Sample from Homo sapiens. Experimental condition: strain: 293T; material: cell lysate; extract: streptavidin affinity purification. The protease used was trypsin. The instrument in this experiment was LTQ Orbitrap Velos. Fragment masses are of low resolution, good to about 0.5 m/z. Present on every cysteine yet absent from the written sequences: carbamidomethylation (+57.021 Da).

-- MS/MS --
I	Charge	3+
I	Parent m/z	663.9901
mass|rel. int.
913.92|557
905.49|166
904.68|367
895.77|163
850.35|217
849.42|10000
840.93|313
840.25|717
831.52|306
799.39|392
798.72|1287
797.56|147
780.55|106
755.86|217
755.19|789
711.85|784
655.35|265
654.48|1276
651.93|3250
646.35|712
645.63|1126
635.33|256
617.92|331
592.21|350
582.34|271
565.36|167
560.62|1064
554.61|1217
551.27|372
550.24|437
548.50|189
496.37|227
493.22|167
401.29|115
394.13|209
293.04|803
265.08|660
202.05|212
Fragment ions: 496.37 [y8²⁺], 582.34 [y10²⁺ +GD], 617.92 [y11²⁺ +A], 798.72 [y15²⁺], 849.42 [y16²⁺ +T], 913.92 [y17²⁺ +E], 293.04 [b2 +YE], 394.13 [b3 +T], 560.62 [y16-H2O³⁺], 550.24 [b5-H2O], 265.08 [a2]
Top hit: YETSSTSAGDR(+6.02)YDSLLGR(+6.02)
Reliability: 0.99
Modifications: a heavy SILAC label on R11 and a heavy SILAC label on R18 | Elemental formula: C70[13C]12H128N24O33 | Theoretical neutral mass: 1988.9478 Da | Mass error: +0.3 ppm | Explained intensity: 52% | Backbone bonds with an ion: 6 of 17 | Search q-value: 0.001